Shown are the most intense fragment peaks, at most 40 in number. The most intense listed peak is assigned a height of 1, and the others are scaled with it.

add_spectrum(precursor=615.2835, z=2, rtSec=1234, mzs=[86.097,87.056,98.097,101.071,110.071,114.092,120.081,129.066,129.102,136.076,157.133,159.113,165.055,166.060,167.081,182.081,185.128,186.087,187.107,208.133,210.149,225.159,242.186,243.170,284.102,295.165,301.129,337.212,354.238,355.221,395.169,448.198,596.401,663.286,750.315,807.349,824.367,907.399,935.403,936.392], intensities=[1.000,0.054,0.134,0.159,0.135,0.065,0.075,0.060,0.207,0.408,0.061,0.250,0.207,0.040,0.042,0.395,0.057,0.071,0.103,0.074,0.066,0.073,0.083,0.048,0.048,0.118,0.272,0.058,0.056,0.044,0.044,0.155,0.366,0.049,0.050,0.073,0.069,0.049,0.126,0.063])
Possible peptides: {"YHFTNSGQLY": "99%"}
Precursor error: +0.9 ppm | Explained intensity: 59% | Backbone bonds with an ion: 7 of 9 | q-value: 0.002 | Source protein: BRISC and BRCA1-A complex member 2 (BABAM2, Q9NXR7) | Residues: 331-340 | Protein's organism: Homo sapiens | Order not fixed by the main ion series: Y1-H2, T4-N5
Explained peaks: imm(L/I) (86.097); imm(Y) (136.076); y1 (182.081); b2 (301.129); imm(Q) (101.071); b3 (448.198); imm(H) (110.071); b8 (935.403); y2 (295.165); imm(F) (120.081); b7 (807.349); internal GQ (186.087); imm(N) (87.056); b6 (750.315); a8 (907.399); b5 (663.286); b7-H2O 2+ (395.169)

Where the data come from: The origin of the sample is Homo sapiens. Sample details: material: kidney tumour tissue; clinical group: renal cell carcinoma; extract: HLA class I immunopeptides (W6/32 immunoprecipitation); fraction: 2. The workflow contained no protease digestion step. Instrument: Q Exactive HF.